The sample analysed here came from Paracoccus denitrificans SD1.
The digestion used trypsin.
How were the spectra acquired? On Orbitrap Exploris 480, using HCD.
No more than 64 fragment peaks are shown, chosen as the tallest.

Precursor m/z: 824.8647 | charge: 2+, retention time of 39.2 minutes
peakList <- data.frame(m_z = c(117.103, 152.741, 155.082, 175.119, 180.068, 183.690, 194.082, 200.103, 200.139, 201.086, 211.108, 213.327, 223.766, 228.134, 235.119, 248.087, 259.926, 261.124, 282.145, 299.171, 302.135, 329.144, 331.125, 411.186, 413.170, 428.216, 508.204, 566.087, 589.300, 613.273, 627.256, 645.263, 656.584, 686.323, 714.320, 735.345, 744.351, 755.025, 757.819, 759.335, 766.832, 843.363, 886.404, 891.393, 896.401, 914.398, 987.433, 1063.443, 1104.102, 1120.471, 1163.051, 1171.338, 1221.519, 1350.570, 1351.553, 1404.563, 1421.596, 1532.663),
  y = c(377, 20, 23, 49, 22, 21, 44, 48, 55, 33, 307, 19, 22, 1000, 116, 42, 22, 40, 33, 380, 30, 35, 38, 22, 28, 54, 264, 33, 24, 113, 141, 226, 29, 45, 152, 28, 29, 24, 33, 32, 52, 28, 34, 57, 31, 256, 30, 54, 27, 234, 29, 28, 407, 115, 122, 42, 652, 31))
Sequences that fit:
1. VQAETGGDFVHPYND | almost certain
Elemental formula: C72H101N19O26 | Theoretical neutral mass: 1647.7165 Da | Share of listed intensity explained: 71% | Cleavages seen: 9 of 14 | Source protein: beta-hydroxyaspartate dehydratase (bhcB, A1B8Z2) | Species: Paracoccus denitrificans | Observed mass: 1647.715 Da | Order not shown by the fragments: V1-Q2, G7-D8, F9-V10, P12-Y13, N14-D15
Fragment matches: y2 (248.087), y4 (508.204), y5 (645.263), y7 (891.393), y9 (1063.443), y10 (1120.471), y11 (1221.519), y12 (1350.570), y13 (1421.596), b2 (228.134), b3 (299.171), b4 (428.216), y5-H2O (627.256), y13-NH3 (1404.563), b2-NH3 (211.108), b3-NH3 (282.145), b4-NH3 (411.186), b10-NH3 (987.433), a2 (200.139), QA internal (200.103), AE internal (201.086), HP internal (235.119), PY internal (261.124), AET internal (302.135), QAE internal (329.144), TGGD internal (331.125)